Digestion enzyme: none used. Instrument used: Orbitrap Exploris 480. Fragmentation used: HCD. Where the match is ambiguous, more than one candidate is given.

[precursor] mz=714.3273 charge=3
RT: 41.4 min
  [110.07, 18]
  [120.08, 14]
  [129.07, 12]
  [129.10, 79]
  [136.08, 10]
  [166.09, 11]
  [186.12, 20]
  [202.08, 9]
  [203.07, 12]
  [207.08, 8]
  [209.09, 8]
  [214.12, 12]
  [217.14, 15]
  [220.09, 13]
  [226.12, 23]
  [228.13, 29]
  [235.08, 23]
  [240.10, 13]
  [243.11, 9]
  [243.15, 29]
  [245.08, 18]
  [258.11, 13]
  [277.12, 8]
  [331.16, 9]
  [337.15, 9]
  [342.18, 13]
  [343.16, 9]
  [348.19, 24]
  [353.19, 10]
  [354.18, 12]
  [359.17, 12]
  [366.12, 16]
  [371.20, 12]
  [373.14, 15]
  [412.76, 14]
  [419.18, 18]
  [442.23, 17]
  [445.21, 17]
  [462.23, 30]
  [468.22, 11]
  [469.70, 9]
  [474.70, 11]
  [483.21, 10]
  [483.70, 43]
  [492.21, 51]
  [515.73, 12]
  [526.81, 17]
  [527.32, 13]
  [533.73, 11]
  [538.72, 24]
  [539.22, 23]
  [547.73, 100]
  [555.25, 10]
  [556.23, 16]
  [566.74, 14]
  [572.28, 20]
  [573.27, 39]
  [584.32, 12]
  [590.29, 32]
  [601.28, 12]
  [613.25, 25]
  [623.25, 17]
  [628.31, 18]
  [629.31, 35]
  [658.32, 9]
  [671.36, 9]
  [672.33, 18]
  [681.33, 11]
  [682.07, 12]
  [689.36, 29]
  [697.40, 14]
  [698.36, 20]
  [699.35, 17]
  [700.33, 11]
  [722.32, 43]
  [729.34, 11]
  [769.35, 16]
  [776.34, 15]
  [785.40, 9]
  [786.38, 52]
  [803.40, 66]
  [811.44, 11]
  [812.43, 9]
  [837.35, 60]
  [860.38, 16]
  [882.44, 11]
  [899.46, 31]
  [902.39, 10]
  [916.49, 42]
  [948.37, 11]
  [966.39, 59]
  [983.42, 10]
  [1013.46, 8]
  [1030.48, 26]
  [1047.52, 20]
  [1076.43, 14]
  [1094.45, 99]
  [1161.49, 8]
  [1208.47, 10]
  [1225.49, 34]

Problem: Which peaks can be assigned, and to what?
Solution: y2 at 220.09; y3 at 348.19; y4 at 462.23; y5 at 590.29; y6 at 689.36; y7 at 803.40; y8 at 916.49; y9 at 1047.52; b2 at 235.08; b3 at 366.12; b5 at 623.25; b6 at 722.32; b7 at 837.35; b7++ at 419.18; b8 at 966.39; b8++ at 483.70; b9 at 1094.45; b9++ at 547.73; b10 at 1225.49; b10++ at 613.25; b13++ at 776.34; y2-H2O at 202.08; y2-NH3 at 203.07; y3-NH3 at 331.16; y3-NH3++ at 166.09; y4-NH3 at 445.21; y5-H2O at 572.28; y5-NH3 at 573.27; y6-NH3 at 672.33; y7-H2O at 785.40; y7-NH3 at 786.38; y8-NH3 at 899.46; b6-CH4SO at 658.32; b8-CH4SO at 902.39; b8-H2O at 948.37; b8-H2O++ at 474.70; b9-H2O at 1076.43; b9-H2O++ at 538.72; b9-NH3++ at 539.22; b10-CH4SO at 1161.49; b10-NH3 at 1208.47; a2 at 207.08; int NV-CO at 186.12; int NV at 214.12; int LN at 228.13; int EQ-H2O at 240.10; int QN at 243.11; int NK at 243.15; int DE at 245.08; int EQ at 258.11; int NVQ at 342.18; int MLN at 359.17; int QNK at 371.20; int DEQ at 373.14

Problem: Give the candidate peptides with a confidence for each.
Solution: M[Oxidation]SMKEVDEQMLNVQNKNS (85%); else MSM[Oxidation]KEVDEQMLNVQNKNS (10%)
Localization is not certain.

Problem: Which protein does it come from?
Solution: Tubulin beta-4B chain (TUBB4B, P68371, Homo sapiens), residues 321 to 338; the same sequence is also encoded elsewhere (other genes: 3).

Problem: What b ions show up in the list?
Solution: b2, b3, b5, b6, b7, b8, b9, b10 and b13.

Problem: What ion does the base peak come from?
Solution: m/z 547.73 = b9++; the first 9 residues (MSMKEVDEQ), charge 2+.